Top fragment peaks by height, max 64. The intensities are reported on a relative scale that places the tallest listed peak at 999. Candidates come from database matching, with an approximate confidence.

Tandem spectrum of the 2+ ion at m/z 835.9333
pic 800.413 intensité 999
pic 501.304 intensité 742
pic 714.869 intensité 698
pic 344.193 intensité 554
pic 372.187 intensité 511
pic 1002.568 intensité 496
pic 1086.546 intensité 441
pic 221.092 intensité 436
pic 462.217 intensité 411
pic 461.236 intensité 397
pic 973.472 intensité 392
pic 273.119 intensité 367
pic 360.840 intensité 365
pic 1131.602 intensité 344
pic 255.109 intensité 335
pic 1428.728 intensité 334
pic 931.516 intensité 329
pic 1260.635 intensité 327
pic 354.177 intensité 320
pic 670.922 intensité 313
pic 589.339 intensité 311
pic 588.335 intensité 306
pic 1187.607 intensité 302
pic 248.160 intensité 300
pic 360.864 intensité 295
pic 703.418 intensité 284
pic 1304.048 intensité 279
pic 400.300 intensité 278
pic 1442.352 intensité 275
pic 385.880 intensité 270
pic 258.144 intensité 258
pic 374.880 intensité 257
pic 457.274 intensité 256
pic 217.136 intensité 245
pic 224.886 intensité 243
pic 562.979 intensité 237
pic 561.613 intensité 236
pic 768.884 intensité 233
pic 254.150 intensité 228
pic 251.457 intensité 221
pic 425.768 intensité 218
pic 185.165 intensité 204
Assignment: AGSGVLTLGDPDSPGVTK
Probability: 90%
Mods: none
Calculated monoisotopic mass: 1669.8523 Da
Precursor mass error: -0.1 ppm
Explained intensity: 33%
Bond coverage: 6 of 17
Protein: Glutamate-1-semialdehyde 2,1-aminomutase (hemL, Q8KAQ7)
Protein positions: 157-174
Neutral mass: 1669.852 Da
Residues whose order the peaks leave open: A1-G4, L6-D10, P11-D12, P14-V16, T17-K18
Ions assigned: y2 at 248.160, y5 at 501.304, y6 at 588.335, y8 at 800.413, b4 at 273.119, b5 at 372.187, b4-H2O at 255.109, b5-H2O at 354.177, a5 at 344.193, int PGV at 254.150, int GVT at 258.144

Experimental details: Sample organism: Chlorobaculum tepidum TLS. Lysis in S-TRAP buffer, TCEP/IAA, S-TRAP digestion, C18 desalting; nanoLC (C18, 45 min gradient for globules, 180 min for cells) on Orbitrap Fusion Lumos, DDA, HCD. The sample: material: whole cell lysate; time: 20 hours post incubation. The proteins were cleaved with trypsin. Peptides were fragmented with HCD.